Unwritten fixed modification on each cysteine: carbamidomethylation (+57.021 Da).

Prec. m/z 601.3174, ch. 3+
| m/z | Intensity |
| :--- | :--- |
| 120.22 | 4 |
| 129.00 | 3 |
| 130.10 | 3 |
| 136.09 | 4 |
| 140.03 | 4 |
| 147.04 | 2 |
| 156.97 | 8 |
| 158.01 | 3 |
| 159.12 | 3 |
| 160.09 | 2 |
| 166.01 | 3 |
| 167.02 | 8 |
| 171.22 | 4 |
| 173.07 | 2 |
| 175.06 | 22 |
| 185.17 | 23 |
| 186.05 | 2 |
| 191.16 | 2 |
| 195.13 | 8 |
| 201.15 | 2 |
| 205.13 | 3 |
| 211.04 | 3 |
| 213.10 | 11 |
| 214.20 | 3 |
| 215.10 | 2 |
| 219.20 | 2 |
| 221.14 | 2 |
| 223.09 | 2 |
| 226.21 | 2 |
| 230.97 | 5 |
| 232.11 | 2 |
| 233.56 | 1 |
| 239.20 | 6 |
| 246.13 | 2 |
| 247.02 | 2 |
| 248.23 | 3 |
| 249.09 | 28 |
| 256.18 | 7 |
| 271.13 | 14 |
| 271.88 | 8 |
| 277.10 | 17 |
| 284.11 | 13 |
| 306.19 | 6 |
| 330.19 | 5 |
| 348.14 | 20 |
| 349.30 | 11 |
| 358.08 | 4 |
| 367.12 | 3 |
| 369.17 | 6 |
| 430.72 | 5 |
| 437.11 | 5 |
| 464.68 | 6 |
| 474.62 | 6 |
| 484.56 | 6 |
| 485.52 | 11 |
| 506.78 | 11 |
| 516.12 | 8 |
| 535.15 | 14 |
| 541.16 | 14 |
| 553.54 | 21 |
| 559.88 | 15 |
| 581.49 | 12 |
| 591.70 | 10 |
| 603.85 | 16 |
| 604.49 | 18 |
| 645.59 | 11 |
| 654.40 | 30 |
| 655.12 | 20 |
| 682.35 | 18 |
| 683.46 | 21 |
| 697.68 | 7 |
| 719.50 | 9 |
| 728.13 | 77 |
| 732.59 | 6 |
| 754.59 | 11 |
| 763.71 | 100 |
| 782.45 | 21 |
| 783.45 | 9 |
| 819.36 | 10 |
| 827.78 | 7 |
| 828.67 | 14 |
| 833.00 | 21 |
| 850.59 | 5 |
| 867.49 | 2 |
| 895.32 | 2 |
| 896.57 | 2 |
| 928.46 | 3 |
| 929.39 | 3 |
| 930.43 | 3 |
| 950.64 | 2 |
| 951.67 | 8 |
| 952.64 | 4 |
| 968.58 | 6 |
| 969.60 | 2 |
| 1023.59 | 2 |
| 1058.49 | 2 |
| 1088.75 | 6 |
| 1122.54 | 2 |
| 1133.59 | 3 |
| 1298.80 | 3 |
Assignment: M(ox)EAFTTHTGIGVPLRR, confident
Molecular formula: C78H128N24O23S | Cleavages seen: 8 of 15 | Protein match: 3-isopropylmalate dehydratase small subunit (leuD, A0QUZ0) | Residues: 1-16 | Order not shown by the fragments: M1-E2, T6-H7, G9-V12, P13-R15
Marked peaks: 175.06 y(1)+, 249.09 a(2)+, 271.13 y(4)++, 277.10 b(2)+, 330.19 b(3)-H2O+, 348.14 b(3)+, 541.16 y(4)+, 553.54 y(10)++ or b(10)++, 603.85 y(11)++, 645.59 y(12)-H2O++, 654.40 y(12)++, 728.13 y(13)++, 754.59 y(14)-H2O++, 763.71 y(14)++, 867.49 y(8)+, 968.58 y(9)+, 969.60 y(9)+ iso1

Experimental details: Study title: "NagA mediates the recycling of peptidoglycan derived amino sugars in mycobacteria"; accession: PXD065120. Sample origin: Mycolicibacterium smegmatis. Sample conditions: material: whole cells; medium: Middlebrook 7H9; time: mid-exponential phase (OD600 0.8); genotype: wild type. Digestion protease: trypsin. Instrument of acquisition: Orbitrap Fusion. Fragments were measured at unit resolution, so match them within 0.5 m/z.